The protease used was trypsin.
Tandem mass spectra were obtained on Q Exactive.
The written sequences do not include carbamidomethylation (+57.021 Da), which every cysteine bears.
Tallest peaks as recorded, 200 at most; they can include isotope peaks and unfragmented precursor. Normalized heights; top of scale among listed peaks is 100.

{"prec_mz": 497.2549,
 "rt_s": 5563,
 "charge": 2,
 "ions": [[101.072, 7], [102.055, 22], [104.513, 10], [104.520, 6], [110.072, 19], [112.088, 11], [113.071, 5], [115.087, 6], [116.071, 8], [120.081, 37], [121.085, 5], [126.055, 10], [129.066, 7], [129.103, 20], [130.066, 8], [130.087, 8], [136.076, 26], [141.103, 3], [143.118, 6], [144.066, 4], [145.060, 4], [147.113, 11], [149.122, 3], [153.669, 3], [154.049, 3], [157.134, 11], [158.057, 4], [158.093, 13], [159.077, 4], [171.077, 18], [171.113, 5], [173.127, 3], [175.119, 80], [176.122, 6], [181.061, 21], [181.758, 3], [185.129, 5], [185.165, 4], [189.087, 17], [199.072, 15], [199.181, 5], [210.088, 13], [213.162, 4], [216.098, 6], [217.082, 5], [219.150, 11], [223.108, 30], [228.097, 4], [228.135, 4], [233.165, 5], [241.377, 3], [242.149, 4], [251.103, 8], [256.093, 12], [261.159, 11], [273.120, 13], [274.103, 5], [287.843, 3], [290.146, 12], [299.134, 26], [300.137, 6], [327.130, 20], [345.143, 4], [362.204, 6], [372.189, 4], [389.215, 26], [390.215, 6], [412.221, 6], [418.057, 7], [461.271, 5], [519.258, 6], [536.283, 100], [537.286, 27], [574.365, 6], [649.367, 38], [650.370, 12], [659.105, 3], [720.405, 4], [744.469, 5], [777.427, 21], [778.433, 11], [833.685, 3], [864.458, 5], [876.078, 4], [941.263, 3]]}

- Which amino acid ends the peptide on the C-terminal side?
  Arginine, symbol R.

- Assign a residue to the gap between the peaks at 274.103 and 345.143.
  A difference of 71.040 is observed; it matches alanine (A), residue mass 71.037.

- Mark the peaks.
  175.12 is y1 | 290.15 is y2 | 389.22 is y3 | 536.28 is y4 | 649.37 is y5 | 720.41 is y6 | 777.43 is y7 | 864.46 is y8 | 217.08 is b2 | 274.10 is b3 | 345.14 is b4 | 158.09 is y1-NH3 | 273.12 is y2-NH3 | 372.19 is y3-NH3 | 519.26 is y4-NH3 | 199.07 is b2-H2O | 256.09 is b3-H2O | 327.13 is b4-H2O | 102.06 is a1 | 189.09 is a2 | 101.07 is internal GA-CO | 129.07 is internal GA | 145.06 is internal SG | 157.13 is internal AI-CO | 185.13 is internal AI | 216.10 is internal SGA | 233.17 is internal IF-CO | 242.15 is internal GAI | 261.16 is internal IF | 112.09 is Imm-R-NH3 | 120.08 is Imm-F | 121.09 is Imm-F M+1 | 176.12 is y1 M+1 | 390.22 is y3 M+1 | 537.29 is y4 M+1 | 650.37 is y5 M+1 | 778.43 is y7 M+1

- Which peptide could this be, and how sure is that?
  ESGAIFVDR
Confidence in the match: confident

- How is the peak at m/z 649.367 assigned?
  m/z 649.367 corresponds to y5, i.e. the last 5 residues (IFVDR), charge 1+.